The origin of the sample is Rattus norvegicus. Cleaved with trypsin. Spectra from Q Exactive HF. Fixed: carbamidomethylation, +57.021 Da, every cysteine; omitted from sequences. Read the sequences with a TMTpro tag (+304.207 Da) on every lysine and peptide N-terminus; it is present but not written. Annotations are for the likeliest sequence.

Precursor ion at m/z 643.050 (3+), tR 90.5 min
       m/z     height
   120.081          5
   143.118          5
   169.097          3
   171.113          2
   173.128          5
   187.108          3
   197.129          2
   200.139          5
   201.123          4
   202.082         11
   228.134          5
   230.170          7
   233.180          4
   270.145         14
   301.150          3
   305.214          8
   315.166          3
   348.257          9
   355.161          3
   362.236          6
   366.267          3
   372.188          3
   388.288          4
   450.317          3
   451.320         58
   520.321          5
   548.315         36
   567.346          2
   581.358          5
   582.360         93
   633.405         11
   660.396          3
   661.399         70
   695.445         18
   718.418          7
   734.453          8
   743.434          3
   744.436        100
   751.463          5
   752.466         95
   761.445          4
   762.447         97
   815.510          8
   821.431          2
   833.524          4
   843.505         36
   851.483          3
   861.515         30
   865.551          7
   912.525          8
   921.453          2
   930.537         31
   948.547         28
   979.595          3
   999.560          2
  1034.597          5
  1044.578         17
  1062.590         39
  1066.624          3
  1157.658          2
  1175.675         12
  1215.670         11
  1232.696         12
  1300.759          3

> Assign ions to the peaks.
y1 +K = 451.320, y2 +M = 582.360, y3 +I = 695.445, y4 +G = 752.466, y5 +I = 865.551, y6 +N = 979.595, y7 +S = 1066.624, b1 +G = 362.236, b2 +W = 548.315, b3 +L = 661.399, b4 +T = 762.447, b5 +V = 861.515, b6 +S = 948.547, b7 +N = 1062.590, b8 +I = 1175.675, b9 +G = 1232.696, y4-H2O = 734.453, b4-H2O = 744.436, b5-H2O = 843.505, b6-H2O = 930.537, b7-H2O = 1044.578, b8-H2O = 1157.658, b9-NH3 = 1215.670, a2 = 520.321, a3 = 633.405, a5 = 833.524, a7 = 1034.597, internal IG-CO = 143.118, internal VS-H2O = 169.097, internal IG = 171.113, internal TV-CO = 173.128, internal VS = 187.108, internal NI-CO = 200.139, internal TV = 201.123, internal SN = 202.082, internal NI = 228.134, internal VSN = 301.150, internal SNI = 315.166, internal SNIG = 372.188, intact tag = 305.214

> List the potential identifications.
GWLTVSNIGIMK, very strong

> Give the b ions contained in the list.
b1, b2, b3, b4, b5, b6, b7, b8 and b9.